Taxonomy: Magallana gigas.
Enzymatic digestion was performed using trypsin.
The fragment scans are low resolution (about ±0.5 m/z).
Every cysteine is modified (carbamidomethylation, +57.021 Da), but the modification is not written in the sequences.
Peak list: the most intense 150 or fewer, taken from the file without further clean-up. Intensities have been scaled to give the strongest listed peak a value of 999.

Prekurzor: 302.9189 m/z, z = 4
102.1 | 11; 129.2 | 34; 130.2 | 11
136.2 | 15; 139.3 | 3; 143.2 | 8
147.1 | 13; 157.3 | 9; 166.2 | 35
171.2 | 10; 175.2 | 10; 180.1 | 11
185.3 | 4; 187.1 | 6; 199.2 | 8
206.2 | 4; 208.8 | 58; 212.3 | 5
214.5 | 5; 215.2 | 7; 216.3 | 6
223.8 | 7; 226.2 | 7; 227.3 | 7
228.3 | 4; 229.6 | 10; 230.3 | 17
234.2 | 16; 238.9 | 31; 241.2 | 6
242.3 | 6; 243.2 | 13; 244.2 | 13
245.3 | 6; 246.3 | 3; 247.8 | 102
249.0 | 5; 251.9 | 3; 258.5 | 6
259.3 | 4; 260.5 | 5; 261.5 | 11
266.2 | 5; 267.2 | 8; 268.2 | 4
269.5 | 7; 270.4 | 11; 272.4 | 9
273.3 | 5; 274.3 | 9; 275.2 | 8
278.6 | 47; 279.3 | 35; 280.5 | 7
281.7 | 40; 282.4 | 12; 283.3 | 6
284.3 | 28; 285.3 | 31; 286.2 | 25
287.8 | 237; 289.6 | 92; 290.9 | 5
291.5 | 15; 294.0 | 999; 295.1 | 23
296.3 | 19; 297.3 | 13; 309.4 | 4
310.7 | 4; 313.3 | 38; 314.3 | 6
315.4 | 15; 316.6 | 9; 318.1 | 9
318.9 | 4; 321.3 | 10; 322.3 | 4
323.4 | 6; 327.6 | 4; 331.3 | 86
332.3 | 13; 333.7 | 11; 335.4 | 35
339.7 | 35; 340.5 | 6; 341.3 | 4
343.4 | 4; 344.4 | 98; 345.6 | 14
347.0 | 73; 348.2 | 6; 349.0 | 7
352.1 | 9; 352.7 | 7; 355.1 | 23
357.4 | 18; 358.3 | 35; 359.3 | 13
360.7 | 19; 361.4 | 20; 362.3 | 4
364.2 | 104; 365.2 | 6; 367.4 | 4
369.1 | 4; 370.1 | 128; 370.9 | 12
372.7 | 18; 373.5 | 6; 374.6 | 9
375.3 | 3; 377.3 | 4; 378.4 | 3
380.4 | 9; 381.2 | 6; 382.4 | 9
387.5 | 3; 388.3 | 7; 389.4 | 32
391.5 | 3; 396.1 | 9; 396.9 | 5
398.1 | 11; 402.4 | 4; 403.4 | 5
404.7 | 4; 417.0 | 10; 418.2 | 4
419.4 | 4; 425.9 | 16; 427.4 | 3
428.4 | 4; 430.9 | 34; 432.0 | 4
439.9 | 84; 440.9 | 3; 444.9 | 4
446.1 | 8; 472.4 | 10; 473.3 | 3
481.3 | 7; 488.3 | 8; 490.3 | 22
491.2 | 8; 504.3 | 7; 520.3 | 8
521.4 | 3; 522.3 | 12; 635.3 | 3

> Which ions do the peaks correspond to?
y3 at 331.3, y3++ at 166.2, y5++ at 287.8, y6++ at 344.4, y8++ at 490.3, y9+++ at 370.1, b7++ at 439.9, b7+++ at 294.0, y3-H2O at 313.3

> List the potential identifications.
TKEYLKDPSK
Confidence: firm

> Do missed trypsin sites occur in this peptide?
The number of missed sites is 2: after K2 and K6.

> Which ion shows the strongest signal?
m/z 294.0 is labelled b7+++, which refers to the first 7 residues (TKEYLKD), charge 3+.